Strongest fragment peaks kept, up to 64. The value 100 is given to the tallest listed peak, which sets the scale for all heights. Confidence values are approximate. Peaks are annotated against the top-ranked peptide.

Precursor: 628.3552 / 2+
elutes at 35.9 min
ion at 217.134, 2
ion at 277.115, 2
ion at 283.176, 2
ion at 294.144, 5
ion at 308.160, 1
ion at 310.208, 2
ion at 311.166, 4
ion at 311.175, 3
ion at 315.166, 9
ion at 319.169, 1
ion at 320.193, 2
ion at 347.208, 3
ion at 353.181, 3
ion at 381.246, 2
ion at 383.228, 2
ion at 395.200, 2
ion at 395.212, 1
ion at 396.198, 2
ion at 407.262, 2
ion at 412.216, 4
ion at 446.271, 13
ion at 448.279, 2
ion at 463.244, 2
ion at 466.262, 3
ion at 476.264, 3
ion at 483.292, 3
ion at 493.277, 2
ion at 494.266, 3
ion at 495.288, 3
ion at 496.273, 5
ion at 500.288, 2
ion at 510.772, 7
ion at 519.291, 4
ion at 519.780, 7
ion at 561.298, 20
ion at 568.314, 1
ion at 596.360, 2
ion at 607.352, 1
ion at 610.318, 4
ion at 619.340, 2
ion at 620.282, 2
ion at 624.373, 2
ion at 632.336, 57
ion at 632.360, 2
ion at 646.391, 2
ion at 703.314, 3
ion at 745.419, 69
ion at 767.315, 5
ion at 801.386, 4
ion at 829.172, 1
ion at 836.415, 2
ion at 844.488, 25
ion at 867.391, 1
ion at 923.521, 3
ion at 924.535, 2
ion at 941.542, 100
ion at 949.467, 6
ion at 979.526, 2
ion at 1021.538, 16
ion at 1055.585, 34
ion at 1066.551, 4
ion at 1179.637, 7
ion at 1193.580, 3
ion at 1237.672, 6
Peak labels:
mz,ion
347.208,y3
446.271,y4
561.298,y5
632.336,y6
745.419,y7
844.488,y8
941.542,y9
1055.585,y10
315.166,b3
412.216,b4
624.373,b6
308.160,y6-NH3++
923.521,y9-H2O
519.291,y10-H2O++
519.780,y10-NH3++
493.277,b5-H2O
494.266,b5-NH3
607.352,b6-NH3
496.273,internal PVIAD
Likeliest peptide: SLNPVIADVTAR - 99%
PTMs: none
Elemental formula: C54H94N16O18
Monoisotopic mass: 1254.6932 Da
Intensity explained: 73%
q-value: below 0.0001
Protein: Phosphogluconate dehydratase (edd, A0A0H3CB86)
Residues: 2-13
Organism: Caulobacter vibrioides
Observed mass: 1254.696 Da

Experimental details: The sample was obtained from Caulobacter vibrioides NA1000. Recorded for this sample: strain: NA1000; material: whole cells. Protein cleavage by trypsin. The spectra were recorded on timsTOF Pro.